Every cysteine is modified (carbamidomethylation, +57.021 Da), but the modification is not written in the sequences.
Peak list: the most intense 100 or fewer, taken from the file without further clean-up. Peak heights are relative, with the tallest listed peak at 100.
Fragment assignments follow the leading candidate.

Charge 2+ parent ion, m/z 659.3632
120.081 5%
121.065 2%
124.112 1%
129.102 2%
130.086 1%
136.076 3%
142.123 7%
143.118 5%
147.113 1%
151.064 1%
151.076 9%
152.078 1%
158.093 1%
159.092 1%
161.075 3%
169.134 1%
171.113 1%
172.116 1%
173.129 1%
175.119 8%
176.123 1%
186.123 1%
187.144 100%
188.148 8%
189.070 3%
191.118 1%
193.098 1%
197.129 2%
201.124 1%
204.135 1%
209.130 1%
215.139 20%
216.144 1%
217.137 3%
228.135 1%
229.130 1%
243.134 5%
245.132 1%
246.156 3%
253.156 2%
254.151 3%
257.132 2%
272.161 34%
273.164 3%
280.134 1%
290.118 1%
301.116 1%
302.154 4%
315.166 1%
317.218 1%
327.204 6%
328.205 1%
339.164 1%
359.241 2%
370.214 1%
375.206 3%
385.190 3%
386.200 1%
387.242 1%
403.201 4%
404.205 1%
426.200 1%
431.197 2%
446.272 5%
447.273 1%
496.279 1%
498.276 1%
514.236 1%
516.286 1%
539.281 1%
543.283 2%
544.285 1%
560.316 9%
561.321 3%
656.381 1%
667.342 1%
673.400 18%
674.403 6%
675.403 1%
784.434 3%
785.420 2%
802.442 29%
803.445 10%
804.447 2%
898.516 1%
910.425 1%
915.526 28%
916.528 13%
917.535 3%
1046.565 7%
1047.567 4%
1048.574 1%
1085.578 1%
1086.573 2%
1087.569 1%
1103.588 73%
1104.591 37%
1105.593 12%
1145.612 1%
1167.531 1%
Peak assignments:
187.144	a(2)
1103.588	y(10)
1104.591	y(10)+i
272.161	b(3)
802.442	y(7)
915.526	y(8)
215.139	b(2)
673.400	y(6)
916.528	y(8)+i
1105.593	y(10)+2i
803.445	y(7)+i
560.316	y(5)
175.119	y(1)
188.148	a(2)+i
1046.565	y(9)
674.403	y(6)+i
446.272	y(4)
143.118	IG-CO internal
243.134	IE internal
302.154	IGM internal
1047.567	y(9)+i
403.201	b(4)
189.070	GM internal
161.075	GM-CO internal
254.151	b(3)-H2O
273.164	b(3)+i
217.137	MI-CO internal
561.321	y(5)+i
385.190	b(4)-H2O
246.156	y(2)
375.206	a(4)
917.535	y(8)+2i
784.434	y(7)-H2O
359.241	y(3)
197.129	b(2)-H2O
543.283	y(5)-NH3
431.197	GMIE internal
804.447	y(7)+2i
785.420	y(7)-NH3
1085.578	y(10)-H2O
229.130	y(2)-NH3
171.113	IG internal
158.093	y(1)-NH3
315.166	LNS internal
675.403	y(6)+2i
216.144	b(2)+i
447.273	y(4)+i
173.129	SI-CO internal
245.132	MI internal
516.286	b(5)
404.205	b(4)+i
201.124	SI internal
544.285	y(5)-NH3+i
498.276	b(5)-H2O
176.123	y(1)+i
228.135	LN internal
1048.574	y(9)+2i
Call: TIGMIELNSIAR (almost certain, 99%)
Monoisotopic mass: 1316.7122 Da
Error: -0.3 ppm
Bond coverage: 10 of 11
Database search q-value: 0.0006
Order taken from the database: T1-I2

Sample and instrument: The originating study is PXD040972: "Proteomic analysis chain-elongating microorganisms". The sample: organism: Clostridium kluyveri-dominated enrichment culture; material: cell pellet; medium: mineral medium. Protease for the digest: trypsin. Fragment spectra were generated by HCD and measured on Q Exactive.